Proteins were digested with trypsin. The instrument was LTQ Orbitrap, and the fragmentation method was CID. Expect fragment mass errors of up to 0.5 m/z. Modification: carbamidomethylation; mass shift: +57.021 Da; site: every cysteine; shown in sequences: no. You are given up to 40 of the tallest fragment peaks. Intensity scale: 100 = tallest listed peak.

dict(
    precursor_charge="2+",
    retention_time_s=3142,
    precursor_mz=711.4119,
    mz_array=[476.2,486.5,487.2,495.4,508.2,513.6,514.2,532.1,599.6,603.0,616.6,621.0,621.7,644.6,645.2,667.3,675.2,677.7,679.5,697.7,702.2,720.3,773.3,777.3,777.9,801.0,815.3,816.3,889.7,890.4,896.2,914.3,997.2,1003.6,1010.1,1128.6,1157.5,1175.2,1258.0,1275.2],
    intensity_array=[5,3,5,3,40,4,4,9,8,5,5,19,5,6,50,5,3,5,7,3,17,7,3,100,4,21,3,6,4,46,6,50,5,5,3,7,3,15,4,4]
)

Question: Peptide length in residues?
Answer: Peptide length = 13 residues.

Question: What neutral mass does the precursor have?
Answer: Take the m/z, subtract 1.00728, multiply what remains by 2, and you get 1420.809 Da.

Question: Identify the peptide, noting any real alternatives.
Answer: VFGDLIGVLTLM(ox)K
Chance of being right: 0.99
Not ruled out: -

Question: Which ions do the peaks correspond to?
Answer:
ion	m/z
y4	508.2
b5-H2O	514.2
b5	532.1
y5	621.0
b6	645.2
y6	720.3
a8	773.3
y7	777.3
b8	801.0
y8	890.4
b9	914.3
y9	1003.6
b11	1128.6
y11-H2O	1157.5
y11	1175.2

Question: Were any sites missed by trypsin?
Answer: Zero.